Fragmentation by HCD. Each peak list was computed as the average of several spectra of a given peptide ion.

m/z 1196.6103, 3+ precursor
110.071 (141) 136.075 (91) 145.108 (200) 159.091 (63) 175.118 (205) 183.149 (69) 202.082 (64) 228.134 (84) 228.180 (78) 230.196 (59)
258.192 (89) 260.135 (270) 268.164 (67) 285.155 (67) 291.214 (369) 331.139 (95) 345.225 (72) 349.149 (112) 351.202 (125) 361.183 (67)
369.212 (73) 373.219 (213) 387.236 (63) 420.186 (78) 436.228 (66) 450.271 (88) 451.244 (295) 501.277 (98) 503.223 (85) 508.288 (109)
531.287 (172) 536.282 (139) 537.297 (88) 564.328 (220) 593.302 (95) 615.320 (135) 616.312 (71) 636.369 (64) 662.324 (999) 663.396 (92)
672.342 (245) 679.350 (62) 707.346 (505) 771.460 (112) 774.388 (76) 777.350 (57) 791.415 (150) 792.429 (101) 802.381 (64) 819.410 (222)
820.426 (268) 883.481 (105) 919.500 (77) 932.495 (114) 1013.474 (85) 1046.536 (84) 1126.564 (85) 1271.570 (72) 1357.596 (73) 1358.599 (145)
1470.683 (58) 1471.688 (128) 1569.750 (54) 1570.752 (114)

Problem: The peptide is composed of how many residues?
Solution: Length: 27 residues.

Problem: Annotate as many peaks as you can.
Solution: 136.075 = Imm-Y, 145.108 = intact tag, 159.091 = Imm-W, 230.196 = a1, 258.192 = b1, 291.214 = y1, 387.236 = b2, 451.244 = y2, 501.277 = b3, 564.328 = y3, 615.320 = b4, 663.396 = y4, 672.342 = b5, 791.415 = a6, 792.429 = a6 M+1, 802.381 = b6-NH3, 819.410 = b6, 883.481 = y6, 932.495 = b7, 1046.536 = b8, 1126.564 = y8

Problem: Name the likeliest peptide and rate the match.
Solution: [iTRAQ4plex]-LENNGFINLSEGETWNLNK[iTRAQ4plex]NEGYVLC[Carbamidomethyl]K[iTRAQ4plex], high